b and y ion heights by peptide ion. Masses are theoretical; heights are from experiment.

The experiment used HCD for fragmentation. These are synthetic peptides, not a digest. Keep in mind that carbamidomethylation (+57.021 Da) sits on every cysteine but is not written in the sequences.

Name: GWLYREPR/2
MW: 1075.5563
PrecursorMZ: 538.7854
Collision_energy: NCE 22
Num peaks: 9
175.119 24 y1+
244.108 49 b2+
272.172 999 y2+
401.214 11 y3+
417.235 8 y6++
520.255 30 b4+
676.357 14 b5+
805.399 772 b6+
902.452 13 b7+

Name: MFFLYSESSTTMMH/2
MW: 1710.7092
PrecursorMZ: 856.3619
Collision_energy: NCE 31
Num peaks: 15
156.077 394 y1+
279.116 999 b2+
287.117 186 y2+
418.158 145 y3+
426.185 837 b3+
519.205 124 y4+
539.269 89 b4+
620.253 90 y5+
707.285 123 y6+
794.317 228 y7+
923.360 132 y8+
1010.392 498 y9+
1173.455 535 y10+
1286.539 184 y11+
1433.608 101 y12+

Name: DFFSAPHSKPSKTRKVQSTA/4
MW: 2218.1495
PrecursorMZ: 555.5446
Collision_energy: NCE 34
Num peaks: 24
191.103 105 y2+
263.103 377 b2+
278.135 32 y3+
406.193 27 y4+
410.171 27 b3+
473.276 18 y13+++
505.262 21 y5+
518.962 227 y14+++
551.313 999 y15+++
553.320 14 y10++
574.992 214 y16+++
601.846 164 y11++
604.003 561 y17+++
633.357 15 y6+
648.015 43 b17+++
653.025 958 y18+++
665.894 62 y12++
709.410 245 y13++
777.939 157 y14++
826.466 356 y15++
861.984 76 y16++
890.505 24 y8+
905.500 77 y17++
1202.685 41 y11+

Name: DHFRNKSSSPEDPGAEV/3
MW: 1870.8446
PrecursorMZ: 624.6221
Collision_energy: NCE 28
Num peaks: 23
118.086 287 y1+
247.129 106 y2+
253.093 82 b2+
318.166 15 y3+
400.162 23 b3+
443.220 5 b7++
472.240 129 y5+
530.252 29 b9++
556.263 23 b4+
578.778 9 b10++
587.267 10 y6+
643.300 138 b11++
670.306 16 b5+
700.813 718 b12++
749.339 26 b13++
777.850 630 b14++
798.401 19 b6+
810.387 7 y15++
813.362 999 y8+
813.369 999 b15++
877.890 599 b16++
1059.497 23 b9+
1400.619 28 b12+

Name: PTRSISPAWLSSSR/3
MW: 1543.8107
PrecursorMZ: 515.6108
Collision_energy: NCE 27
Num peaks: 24
175.119 23 y1+
262.151 17 y2+
275.153 48 y5++
278.166 12 b5++
321.682 55 b6++
349.183 142 y3+
368.193 89 y6++
370.208 175 b7++
405.727 199 b8++
436.215 999 y4+
452.238 100 y8++
495.754 10 y9++
498.767 320 b9++
549.299 663 y5+
555.309 135 b10++
598.825 20 b11++
642.357 233 b6+
673.862 4 y12++
724.386 27 y13++
735.378 370 y6+
806.416 94 y7+
810.447 727 b8+
903.468 40 y8+
996.526 200 b9+

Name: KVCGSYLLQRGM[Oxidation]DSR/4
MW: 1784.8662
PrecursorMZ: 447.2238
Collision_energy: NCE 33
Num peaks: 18
175.119 207 y1+
194.604 6 b3++
228.171 17 b2+
262.151 999 y2+
266.631 14 b5++
326.831 19 y8+++
369.172 40 y6++
377.178 20 y3+
388.201 22 b3+
433.201 371 y7++
445.223 36 b4+
489.743 679 y8++
532.255 160 b5+
546.285 218 y9++
581.235 30 y5+
627.817 21 y10++
695.318 235 b6+
808.402 54 b7+

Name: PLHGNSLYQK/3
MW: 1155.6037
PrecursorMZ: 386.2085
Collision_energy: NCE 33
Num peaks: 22
147.113 428 y1+
174.605 291 b3++
203.116 45 b4++
211.144 34 b2+
219.621 48 y3++
260.137 370 b5++
275.171 338 y2+
303.653 262 b6++
348.203 256 b3+
360.195 22 b7++
405.224 124 b4+
438.235 999 y3+
473.741 124 y8++
519.267 190 b5+
530.283 34 y9++
551.319 146 y4+
606.299 478 b6+
638.351 105 y5+
719.383 142 b7+
752.394 13 y6+
809.415 69 y7+
882.447 19 b8+

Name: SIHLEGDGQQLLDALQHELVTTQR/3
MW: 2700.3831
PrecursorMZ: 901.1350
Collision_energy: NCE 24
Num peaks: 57
175.119 58 y1+
201.123 25 b2+
303.178 26 y2+
338.182 999 b3+
404.225 72 y3+
451.266 533 b4+
469.222 13 b9++
492.267 163 y8++
505.273 215 y4+
533.252 65 b10++
556.296 61 y9++
580.309 486 b5+
589.794 73 b11++
604.341 108 y5+
612.838 61 y10++
637.330 82 b6+
646.336 27 b12++
648.357 263 y11++
703.849 88 b13++
705.870 90 y12++
717.425 132 y6+
739.368 110 b14++
752.357 150 b7+
762.412 68 y13++
795.910 37 b15++
809.379 25 b8+
818.954 58 y14++
846.468 164 y7+
859.939 27 b16++
882.984 73 y15++
928.469 85 b17++
937.437 50 b9+
947.013 30 y16++
975.524 287 y17++
983.527 217 y8+
992.990 90 b18++
1033.037 88 y18++
1049.532 67 b19++
1061.548 583 y19++
1065.496 57 b10+
1099.066 77 b20++
1111.585 115 y9+
1126.069 600 y20++
1149.590 17 b21++
1178.580 40 b11+
1182.611 556 y21++
1224.670 32 y10+
1251.141 42 y22++
1264.143 12 b23++
1291.664 17 b12+
1295.707 36 y11+
1406.691 56 b13+
1410.734 41 y12+
1477.728 14 b14+
1523.818 26 y13+
1590.812 20 b15+
1718.871 21 b16+

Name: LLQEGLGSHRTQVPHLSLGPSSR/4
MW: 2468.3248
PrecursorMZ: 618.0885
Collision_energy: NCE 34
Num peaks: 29
175.119 310 y1+
223.622 29 y4++
227.175 465 b2+
308.674 29 y6++
355.234 131 b3+
446.236 207 y4+
477.262 191 y9++
503.257 547 y5+
525.788 558 y10++
605.991 272 y17+++
616.341 353 y6+
618.671 53 b17+++
643.685 91 y18+++
662.692 562 y19+++
703.373 999 y7+
705.707 559 y20+++
710.389 55 b13++
748.393 585 y21+++
767.926 41 y14++
786.088 165 y22+++
798.436 38 b8+
816.457 551 y8+
827.445 54 b15++
879.972 46 y16++
908.482 277 y17++
953.516 123 y9+
993.535 180 y19++
1050.569 297 y10+
1058.056 76 y20++

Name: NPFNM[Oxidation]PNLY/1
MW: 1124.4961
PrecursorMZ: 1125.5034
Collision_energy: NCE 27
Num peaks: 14
182.081 8 y1+
212.103 191 b2+
359.171 209 b3+
409.208 13 y3+
473.214 392 b4+
506.261 653 y4+
620.250 999 b5+
653.296 283 y5+
717.302 86 b6+
767.339 150 y6+
831.345 93 b7+
914.408 34 y7+
944.429 268 b8+
1011.460 410 y8+

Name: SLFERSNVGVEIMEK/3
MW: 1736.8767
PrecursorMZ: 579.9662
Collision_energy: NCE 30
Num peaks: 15
147.113 141 y1+
201.123 211 b2+
276.155 66 y2+
407.196 127 y3+
520.280 92 y4+
631.332 67 y11++
649.323 137 y5+
695.853 180 y12++
748.391 89 y6+
769.388 999 y13++
805.412 240 y7+
834.410 134 b7+
904.481 20 y8+
933.479 15 b8+
990.500 51 b9+

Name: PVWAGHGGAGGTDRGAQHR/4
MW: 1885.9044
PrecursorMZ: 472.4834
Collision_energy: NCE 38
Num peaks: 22
175.119 576 y1+
197.128 131 b2+
312.178 37 y2+
324.666 33 b6++
362.702 203 y6++
381.688 36 b8++
440.236 41 y3+
459.553 288 b15+++
459.556 288 y14+++
478.563 129 y15+++
499.250 39 y9++
502.242 114 y16+++
527.760 91 y10++
563.279 48 y11++
564.268 61 y17+++
568.295 120 y5+
591.790 203 y12++
620.300 999 y13++
688.826 129 b15++
688.830 129 y14++
717.341 283 y15++
752.859 309 y16++

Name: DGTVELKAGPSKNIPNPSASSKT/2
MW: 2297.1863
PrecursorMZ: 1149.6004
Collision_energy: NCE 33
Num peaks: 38
248.160 95 y2+
274.103 277 b3+
335.193 65 y3+
373.172 157 b4+
422.225 155 y4+
493.262 103 y5+
502.214 418 b5+
558.288 254 y11++
580.294 67 y6+
615.298 173 b6+
677.346 715 y7+
743.393 78 b7+
778.407 29 y16++
791.389 85 y8+
811.431 30 b16++
814.430 424 b8+
842.455 153 y17++
871.452 220 b9+
888.442 999 y9+
898.997 159 y18++
938.992 44 b19++
963.518 93 y19++
982.508 37 b20++
1001.526 107 y10+
1013.052 32 y20++
1026.024 41 b21++
1063.576 66 y21++
1090.071 172 b22++
1092.087 193 y22++
1115.569 59 y11+
1183.632 57 b12+
1243.664 30 y12+
1297.675 56 b13+
1410.759 175 b14+
1427.749 100 y14+
1484.770 136 y15+
1555.807 84 y16+
1621.854 37 b16+